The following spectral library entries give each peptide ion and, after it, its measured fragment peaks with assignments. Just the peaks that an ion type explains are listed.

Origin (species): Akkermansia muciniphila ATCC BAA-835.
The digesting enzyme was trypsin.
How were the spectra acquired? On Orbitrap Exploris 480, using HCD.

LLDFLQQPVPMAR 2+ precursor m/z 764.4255
(104.0527 5.3) <Imm-M>
(120.0806 32.9) <Imm-F>
(175.1187 7.0) <y1>
(199.1804 18.1) <a2>
(227.1753 12.1) <b2>
(342.2024 28.5) <b3>
(376.1867 19.3) <internal LDF>
(474.2488 40.4) <y4>
(489.2705 19.2) <b4>
(670.3703 100.0) <y6>
(798.4290 41.5) <y7>
(858.4702 5.3) <b7>
(909.4618 13.3) <y8-NH3>
(926.4891 61.8) <y8>
(1039.5704 22.5) <y9>
(1186.6401 8.8) <y10>
(1301.6638 20.4) <y11>
Confidence: 99%